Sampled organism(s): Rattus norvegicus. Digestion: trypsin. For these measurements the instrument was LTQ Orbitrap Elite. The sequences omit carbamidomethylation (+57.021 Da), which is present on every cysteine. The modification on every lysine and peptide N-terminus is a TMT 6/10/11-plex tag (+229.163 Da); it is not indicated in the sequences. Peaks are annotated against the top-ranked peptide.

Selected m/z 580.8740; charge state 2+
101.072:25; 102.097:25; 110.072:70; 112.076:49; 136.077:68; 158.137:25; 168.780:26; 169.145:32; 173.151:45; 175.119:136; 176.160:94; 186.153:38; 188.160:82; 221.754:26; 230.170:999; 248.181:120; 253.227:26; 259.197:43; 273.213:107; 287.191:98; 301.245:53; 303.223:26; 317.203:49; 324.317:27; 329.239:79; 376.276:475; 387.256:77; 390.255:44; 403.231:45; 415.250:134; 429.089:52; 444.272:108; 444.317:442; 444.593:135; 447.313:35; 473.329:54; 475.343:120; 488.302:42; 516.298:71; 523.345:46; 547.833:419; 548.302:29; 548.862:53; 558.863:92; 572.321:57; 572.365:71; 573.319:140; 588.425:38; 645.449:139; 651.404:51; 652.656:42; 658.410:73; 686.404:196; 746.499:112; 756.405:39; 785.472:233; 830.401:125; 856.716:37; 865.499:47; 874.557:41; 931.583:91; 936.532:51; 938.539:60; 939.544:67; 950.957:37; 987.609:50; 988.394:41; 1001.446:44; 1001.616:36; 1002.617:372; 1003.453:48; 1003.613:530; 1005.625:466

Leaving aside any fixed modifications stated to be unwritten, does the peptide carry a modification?
None.

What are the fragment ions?
- y1 +K, 376.28
- y2 +V, 475.34
- y3 +L, 588.43
- y4 +G, 645.45
- y5 +T, 746.50
- y6 +Q, 874.56
- b1 +G, 287.19
- b2 +Q, 415.25
- b3 +T, 516.30
- b4 +G, 573.32
- b5 +L, 686.40
- b6 +V, 785.47
- a1, 259.20
- a2, 387.26
- a3, 488.30
- a5, 658.41
- parent-NH3++, 572.37
- imm(Q), 101.07
- tag ion, 230.17

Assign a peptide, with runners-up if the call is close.
GQTGLVK, 0.99

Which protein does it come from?
Serine/threonine-protein kinase BRSK1 (Brsk1, B2DD29), residues 43 to 49 (shared; other genes: 1).

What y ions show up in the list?
y1, y2, y3, y4, y5 and y6.